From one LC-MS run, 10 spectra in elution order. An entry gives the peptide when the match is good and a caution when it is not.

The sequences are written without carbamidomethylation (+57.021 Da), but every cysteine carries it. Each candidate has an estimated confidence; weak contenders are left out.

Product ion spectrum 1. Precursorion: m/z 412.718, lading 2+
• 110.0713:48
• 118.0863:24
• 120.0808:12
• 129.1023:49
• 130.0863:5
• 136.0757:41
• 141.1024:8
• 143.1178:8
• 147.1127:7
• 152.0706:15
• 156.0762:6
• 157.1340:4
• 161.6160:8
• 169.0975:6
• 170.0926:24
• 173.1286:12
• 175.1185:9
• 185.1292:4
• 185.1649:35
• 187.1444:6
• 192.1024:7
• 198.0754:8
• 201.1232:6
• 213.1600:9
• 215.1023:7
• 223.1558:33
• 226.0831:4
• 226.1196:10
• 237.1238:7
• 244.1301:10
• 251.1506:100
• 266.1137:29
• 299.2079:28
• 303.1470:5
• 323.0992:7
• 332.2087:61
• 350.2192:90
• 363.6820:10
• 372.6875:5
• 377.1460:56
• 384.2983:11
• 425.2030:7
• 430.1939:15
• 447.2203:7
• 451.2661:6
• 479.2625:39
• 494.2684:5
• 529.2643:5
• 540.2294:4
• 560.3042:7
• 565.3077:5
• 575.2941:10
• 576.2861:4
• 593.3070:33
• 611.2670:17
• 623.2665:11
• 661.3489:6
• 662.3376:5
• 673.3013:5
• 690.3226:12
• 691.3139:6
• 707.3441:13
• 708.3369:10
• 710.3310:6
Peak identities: y1 at 118.0863 | b2 at 251.1506 | b3 at 350.2192 | b4 at 479.2625 | b5 at 593.3070 | b6 at 707.3441 | y2-NH3 at 215.1023 | b3-H2O at 332.2087 | b5-H2O at 575.2941 | b6-NH3 at 690.3226 | a2 at 223.1558 | a4 at 451.2661 | a5 at 565.3077 | internal-LV-CO at 185.1649 | internal-LV at 213.1600 | Imm-H at 110.0713
Best hit: HLVENNV, probability 95%
PTMs: none; Monoisotopic mass: 823.4188 Da; Explained intensity: 49%; Backbone bonds with an ion: 5 of 6; Neutral mass: 823.421 Da; Cleavage: one end was not made by the enzyme

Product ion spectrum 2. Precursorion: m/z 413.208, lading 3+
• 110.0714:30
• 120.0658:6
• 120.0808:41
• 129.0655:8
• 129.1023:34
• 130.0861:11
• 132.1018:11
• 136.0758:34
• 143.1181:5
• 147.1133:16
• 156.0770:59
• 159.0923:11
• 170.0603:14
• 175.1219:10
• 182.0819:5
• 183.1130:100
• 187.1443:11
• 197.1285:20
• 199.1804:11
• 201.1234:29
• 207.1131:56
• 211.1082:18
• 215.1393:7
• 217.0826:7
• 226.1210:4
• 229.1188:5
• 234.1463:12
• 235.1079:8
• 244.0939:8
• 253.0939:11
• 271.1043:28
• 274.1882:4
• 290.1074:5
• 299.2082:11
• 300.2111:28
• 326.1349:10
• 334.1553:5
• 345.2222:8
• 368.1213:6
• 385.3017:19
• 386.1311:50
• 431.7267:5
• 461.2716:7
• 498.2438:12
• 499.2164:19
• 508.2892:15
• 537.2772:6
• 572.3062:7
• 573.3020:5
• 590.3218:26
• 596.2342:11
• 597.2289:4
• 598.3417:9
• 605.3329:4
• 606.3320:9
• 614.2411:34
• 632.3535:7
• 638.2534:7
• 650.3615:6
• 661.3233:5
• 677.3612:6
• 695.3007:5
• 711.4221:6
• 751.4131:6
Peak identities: y1 at 175.1219 | y2 at 274.1882 | y3 at 345.2222 | y4 at 508.2892 | y6 at 751.4131 | y8++ at 498.2438 | y7-H2O++ at 431.7267 | a2 at 215.1393 | Imm-Y at 136.0758
Best hit: EIDEDKYAVR, probability 85%
PTMs: none; Monoisotopic mass: 1236.5986 Da; Explained intensity: 10%; Backbone bonds with an ion: 6 of 9; Neutral mass: 1236.602 Da; Cleavage: one end was not made by the enzyme

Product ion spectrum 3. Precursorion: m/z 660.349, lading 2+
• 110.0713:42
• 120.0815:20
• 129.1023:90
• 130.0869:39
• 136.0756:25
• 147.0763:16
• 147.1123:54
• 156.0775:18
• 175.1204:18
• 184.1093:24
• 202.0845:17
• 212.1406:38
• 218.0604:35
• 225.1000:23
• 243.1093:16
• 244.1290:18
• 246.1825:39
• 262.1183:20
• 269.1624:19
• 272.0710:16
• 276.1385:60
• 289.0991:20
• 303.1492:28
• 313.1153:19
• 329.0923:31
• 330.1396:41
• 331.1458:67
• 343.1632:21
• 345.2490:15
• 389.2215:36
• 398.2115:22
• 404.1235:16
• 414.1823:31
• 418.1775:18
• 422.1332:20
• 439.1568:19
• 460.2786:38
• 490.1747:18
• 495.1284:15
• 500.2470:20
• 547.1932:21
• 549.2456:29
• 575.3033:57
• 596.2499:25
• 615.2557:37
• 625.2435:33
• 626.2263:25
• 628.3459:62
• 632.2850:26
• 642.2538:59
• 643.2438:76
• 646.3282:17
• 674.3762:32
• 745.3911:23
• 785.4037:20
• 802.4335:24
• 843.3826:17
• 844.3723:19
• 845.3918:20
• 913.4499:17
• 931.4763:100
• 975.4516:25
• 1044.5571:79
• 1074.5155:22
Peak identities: y1 at 147.1123 | y2 at 246.1825 | y3 at 345.2490 | y4 at 460.2786 | y5 at 575.3033 | y6 at 674.3762 | y7 at 802.4335 | y8 at 931.4763 | y9 at 1044.5571 | b2 at 276.1385 | b3 at 389.2215 | b5 at 646.3282 | b6 at 745.3911 | b8 at 975.4516 | b9 at 1074.5155 | y1-H2O at 129.1023 | y1-NH3 at 130.0869 | y7-NH3 at 785.4037 | y8-H2O at 913.4499 | b2-CH4SO at 212.1406 | b4-H2O at 500.2470 | b7-NH3 at 843.3826 | parent-CH4SO++ at 628.3459 | internal-QVN(deam) at 343.1632
Best hit: M(ox)KLEQVN(deam)DVVK, probability 99%
PTMs: oxidation on M1 and deamidation on N7; Monoisotopic mass: 1318.6803 Da; Explained intensity: 47%; Backbone bonds with an ion: 9 of 10; Neutral mass: 1318.683 Da

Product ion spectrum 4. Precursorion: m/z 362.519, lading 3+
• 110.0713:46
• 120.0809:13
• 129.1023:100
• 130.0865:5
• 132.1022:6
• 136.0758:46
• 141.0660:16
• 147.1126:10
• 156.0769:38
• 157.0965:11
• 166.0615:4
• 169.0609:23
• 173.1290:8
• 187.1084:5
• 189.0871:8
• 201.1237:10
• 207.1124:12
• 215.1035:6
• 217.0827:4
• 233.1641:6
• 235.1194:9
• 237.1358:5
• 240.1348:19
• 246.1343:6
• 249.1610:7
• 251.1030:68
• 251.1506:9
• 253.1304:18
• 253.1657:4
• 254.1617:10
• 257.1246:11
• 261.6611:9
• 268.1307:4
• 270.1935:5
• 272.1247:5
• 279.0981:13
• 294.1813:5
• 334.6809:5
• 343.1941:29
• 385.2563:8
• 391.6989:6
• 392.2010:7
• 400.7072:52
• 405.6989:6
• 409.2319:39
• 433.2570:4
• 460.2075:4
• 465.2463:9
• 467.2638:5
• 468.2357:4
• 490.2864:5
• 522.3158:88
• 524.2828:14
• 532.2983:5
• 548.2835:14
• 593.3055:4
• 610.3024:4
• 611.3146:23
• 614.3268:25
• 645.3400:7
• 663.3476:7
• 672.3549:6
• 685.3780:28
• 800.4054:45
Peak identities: y1 at 156.0769 | y2 at 253.1304 | y3 at 409.2319 | y4 at 522.3158 | y4++ at 261.6611 | y5 at 685.3780 | y5++ at 343.1941 | y6 at 800.4054 | y6++ at 400.7072 | y2-H2O at 235.1194 | y3-NH3 at 392.2010 | y5-NH3++ at 334.6809 | y6-H2O++ at 391.6989 | b2-H2O at 169.0609 | b3-H2O at 268.1307 | internal-GV-CO at 129.1023 | internal-GV at 157.0965 | internal-VD-CO at 187.1084 | internal-VD at 215.1035 | internal-DY-CO at 251.1030 | internal-RP at 254.1617 | internal-IR at 270.1935 | internal-GVD at 272.1247 | internal-DY at 279.0981 | internal-YIR at 433.2570 | internal-DYIR at 548.2835 | Imm-H at 110.0713 | Imm-Y at 136.0758
Best hit: EGVDYIRPH, probability 99%
PTMs: none; Monoisotopic mass: 1084.5302 Da; Explained intensity: 71%; Backbone bonds with an ion: 6 of 8; Neutral mass: 1084.535 Da; Cleavage: one end was not made by the enzyme

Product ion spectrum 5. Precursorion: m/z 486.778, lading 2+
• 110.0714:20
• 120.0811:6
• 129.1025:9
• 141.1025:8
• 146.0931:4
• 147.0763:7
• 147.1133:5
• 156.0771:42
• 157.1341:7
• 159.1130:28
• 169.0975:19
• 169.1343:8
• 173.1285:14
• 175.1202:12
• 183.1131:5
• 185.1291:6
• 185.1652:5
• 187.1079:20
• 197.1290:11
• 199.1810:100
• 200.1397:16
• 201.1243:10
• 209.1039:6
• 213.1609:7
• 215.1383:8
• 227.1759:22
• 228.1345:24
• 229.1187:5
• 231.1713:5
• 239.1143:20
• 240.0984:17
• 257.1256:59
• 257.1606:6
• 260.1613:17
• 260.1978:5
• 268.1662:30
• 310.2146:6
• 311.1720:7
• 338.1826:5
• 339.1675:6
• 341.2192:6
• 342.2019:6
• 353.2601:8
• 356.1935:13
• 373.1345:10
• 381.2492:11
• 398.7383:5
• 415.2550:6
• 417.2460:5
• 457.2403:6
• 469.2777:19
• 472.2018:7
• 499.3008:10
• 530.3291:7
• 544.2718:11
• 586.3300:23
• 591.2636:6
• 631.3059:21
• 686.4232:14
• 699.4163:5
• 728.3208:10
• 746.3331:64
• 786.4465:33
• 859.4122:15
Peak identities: y1 at 175.1202 | y3 at 417.2460 | y4 at 530.3291 | y6 at 686.4232 | y7-H2O++ at 398.7383
Best hit: TGQGVILER, probability 70%
Neutral mass: 971.541 Da

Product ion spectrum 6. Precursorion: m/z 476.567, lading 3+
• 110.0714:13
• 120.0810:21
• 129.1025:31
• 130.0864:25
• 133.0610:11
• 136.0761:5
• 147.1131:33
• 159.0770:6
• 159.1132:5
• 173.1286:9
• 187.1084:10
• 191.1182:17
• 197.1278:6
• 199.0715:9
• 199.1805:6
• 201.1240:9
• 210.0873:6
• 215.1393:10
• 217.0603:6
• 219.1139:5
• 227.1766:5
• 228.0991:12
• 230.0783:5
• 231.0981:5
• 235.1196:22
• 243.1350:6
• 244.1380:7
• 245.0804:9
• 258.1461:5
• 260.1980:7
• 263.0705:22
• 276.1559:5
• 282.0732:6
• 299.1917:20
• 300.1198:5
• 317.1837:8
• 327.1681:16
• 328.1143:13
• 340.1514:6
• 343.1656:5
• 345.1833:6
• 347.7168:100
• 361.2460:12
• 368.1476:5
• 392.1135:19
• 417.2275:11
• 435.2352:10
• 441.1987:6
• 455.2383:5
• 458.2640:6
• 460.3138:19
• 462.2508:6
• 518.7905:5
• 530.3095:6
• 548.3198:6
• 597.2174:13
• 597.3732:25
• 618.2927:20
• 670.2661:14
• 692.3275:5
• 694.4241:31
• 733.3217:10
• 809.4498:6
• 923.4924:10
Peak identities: y1 at 147.1131 | y2 at 260.1980 | y3 at 361.2460 | y4 at 460.3138 | y5 at 597.3732 | y5++ at 299.1917 | y6 at 694.4241 | y6++ at 347.7168 | y7 at 809.4498 | y8 at 923.4924 | y8++ at 462.2508 | y9++ at 518.7905 | b2 at 263.0705 | b3 at 392.1135 | y1-H2O at 129.1025 | y1-NH3 at 130.0864 | b2-CH4SO at 199.0715 | b3-CH4SO at 328.1143 | b4-CH4SO at 441.1987 | b6-CH4SO at 670.2661 | internal-VT-CO at 173.1286 | internal-TI-H2O at 197.1278 | internal-VT at 201.1240 | internal-TI at 215.1393 | internal-ND at 230.0783 | internal-PH at 235.1196 | internal-EI at 243.1350 | internal-PHVT at 435.2352 | internal-PHVTI at 548.3198 | Imm-H at 110.0714
Best hit: M(ox)DEINDPHVTIK, probability 99%
PTMs: oxidation on M1; Monoisotopic mass: 1426.6762 Da; Explained intensity: 65%; Backbone bonds with an ion: 10 of 11; Neutral mass: 1426.679 Da; Cleavage: one end was not made by the enzyme

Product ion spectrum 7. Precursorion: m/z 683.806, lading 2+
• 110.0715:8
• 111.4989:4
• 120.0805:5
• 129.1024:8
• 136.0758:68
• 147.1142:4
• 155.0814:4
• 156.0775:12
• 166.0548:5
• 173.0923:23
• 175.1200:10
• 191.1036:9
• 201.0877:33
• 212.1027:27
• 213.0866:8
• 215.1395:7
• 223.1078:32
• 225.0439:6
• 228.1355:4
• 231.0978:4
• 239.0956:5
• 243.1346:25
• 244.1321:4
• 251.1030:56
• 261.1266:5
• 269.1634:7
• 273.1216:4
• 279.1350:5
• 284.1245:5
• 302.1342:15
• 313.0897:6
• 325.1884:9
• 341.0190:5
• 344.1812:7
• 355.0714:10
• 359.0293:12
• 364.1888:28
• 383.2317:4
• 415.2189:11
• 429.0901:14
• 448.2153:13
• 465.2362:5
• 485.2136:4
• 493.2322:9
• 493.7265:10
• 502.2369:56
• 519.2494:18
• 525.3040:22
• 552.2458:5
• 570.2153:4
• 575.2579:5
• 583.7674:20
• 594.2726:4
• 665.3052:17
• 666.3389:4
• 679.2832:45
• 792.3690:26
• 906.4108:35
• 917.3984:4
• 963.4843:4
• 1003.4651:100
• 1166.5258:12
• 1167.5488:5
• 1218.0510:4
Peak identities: y1 at 175.1200 | y4 at 448.2153 | y5 at 519.2494 | y6 at 679.2832 | y7 at 792.3690 | y8 at 906.4108 | y9 at 1003.4651 | y9++ at 502.2369 | y10 at 1166.5258 | y10++ at 583.7674 | b2 at 201.0877 | y2-NH3 at 273.1216 | y9-H2O++ at 493.2322 | y9-NH3++ at 493.7265 | y10-NH3++ at 575.2579 | a2 at 173.0923 | internal-PN at 212.1027 | internal-NI at 228.1355 | internal-PNI at 325.1884 | Imm-Y at 136.0758
Best hit: AEYPNICAGTDR, probability 99%
PTMs: only the fixed ones; Monoisotopic mass: 1365.5983 Da; Explained intensity: 56%; Backbone bonds with an ion: 8 of 11; Neutral mass: 1365.597 Da; Cleavage: one end was not made by the enzyme

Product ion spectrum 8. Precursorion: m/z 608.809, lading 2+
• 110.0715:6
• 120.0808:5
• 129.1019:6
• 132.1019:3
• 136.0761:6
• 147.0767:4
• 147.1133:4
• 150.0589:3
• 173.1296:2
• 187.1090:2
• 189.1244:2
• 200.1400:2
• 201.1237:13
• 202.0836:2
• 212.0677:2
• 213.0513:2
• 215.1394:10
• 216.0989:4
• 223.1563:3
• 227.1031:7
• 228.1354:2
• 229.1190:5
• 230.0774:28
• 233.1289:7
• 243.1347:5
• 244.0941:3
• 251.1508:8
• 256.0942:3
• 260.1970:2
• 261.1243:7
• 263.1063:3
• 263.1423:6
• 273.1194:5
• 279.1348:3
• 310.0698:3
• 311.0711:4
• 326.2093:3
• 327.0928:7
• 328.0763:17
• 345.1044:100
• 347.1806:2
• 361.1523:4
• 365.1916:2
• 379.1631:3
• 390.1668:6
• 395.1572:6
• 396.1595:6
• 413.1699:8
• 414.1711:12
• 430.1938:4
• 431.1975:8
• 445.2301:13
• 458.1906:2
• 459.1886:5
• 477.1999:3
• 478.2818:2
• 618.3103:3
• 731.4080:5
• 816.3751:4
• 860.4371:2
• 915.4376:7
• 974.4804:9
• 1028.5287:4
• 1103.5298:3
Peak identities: y1 at 147.1133 | y2 at 260.1970 | y5 at 618.3103 | y7 at 860.4371 | y8 at 974.4804 | y9 at 1103.5298 | b2 at 243.1347 | y1-H2O at 129.1019 | a2 at 215.1394
Best hit: LENELQDDIK, probability 90%
PTMs: none; Monoisotopic mass: 1215.5983 Da; Explained intensity: 10%; Backbone bonds with an ion: 6 of 9; Neutral mass: 1215.603 Da; Cleavage: one end was not made by the enzyme

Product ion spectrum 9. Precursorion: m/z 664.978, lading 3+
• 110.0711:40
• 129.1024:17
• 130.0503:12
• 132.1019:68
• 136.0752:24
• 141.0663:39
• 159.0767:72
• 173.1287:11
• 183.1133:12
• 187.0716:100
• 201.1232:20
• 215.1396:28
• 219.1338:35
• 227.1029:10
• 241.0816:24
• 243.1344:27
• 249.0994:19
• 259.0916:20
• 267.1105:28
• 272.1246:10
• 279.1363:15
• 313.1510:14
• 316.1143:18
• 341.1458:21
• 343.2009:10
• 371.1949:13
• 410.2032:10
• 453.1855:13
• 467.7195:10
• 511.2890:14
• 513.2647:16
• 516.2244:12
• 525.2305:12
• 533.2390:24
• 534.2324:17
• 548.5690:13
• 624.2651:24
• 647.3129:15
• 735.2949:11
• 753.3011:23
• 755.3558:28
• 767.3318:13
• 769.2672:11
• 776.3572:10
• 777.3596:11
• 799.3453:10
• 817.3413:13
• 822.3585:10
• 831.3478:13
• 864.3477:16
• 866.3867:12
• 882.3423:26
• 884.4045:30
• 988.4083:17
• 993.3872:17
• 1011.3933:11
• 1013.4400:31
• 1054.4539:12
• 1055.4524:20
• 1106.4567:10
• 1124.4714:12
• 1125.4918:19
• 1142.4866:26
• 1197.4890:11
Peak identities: y1 at 132.1019 | y2 at 219.1338 | b2 at 267.1105 | b9++ at 534.2324 | b13++ at 767.3318 | b14++ at 831.3478 | y2-H2O at 201.1232 | b2-H2O at 249.0994 | b7-H2O++ at 410.2032 | b8-H2O++ at 467.7195 | b9-H2O++ at 525.2305 | b14-H2O++ at 822.3585 | internal-DEA at 316.1143 | Imm-H at 110.0711
Best hit: EHKVDLDDDEAEHQLSL, probability 80%
Neutral mass: 1991.912 Da

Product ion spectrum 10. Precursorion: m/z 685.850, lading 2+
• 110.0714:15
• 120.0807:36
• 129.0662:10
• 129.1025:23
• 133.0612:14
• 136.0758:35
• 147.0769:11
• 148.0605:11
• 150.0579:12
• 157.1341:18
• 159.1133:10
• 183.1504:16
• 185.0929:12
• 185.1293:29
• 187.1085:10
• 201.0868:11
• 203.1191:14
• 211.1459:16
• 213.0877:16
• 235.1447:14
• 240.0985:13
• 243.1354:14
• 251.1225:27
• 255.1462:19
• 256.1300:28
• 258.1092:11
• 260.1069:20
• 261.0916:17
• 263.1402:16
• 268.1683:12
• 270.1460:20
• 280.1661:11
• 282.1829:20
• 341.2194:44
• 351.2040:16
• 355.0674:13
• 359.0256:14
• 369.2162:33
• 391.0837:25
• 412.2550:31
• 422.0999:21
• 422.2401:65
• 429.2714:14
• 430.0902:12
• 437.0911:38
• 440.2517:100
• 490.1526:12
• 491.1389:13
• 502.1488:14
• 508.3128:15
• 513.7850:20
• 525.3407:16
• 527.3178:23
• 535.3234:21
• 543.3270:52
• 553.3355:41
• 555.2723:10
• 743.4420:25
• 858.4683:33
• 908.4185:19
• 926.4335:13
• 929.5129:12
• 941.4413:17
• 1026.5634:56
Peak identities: y5 at 543.3270 | y7 at 743.4420 | y8 at 858.4683 | y9 at 929.5129 | y10 at 1026.5634 | y10++ at 513.7850 | b2-H2O at 213.0877
Best hit: ETNPADSLPGTIR, probability 90%
PTMs: none; Monoisotopic mass: 1369.6838 Da; Explained intensity: 15%; Backbone bonds with an ion: 5 of 12; Neutral mass: 1369.685 Da; Cleavage: one end was not made by the enzyme

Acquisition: In terms of species, the sample is from Danio rerio. The sample: material: gut; genotype: wild type. The protease used was trypsin. MS/MS on Orbitrap Exploris 480, fragmentation by HCD.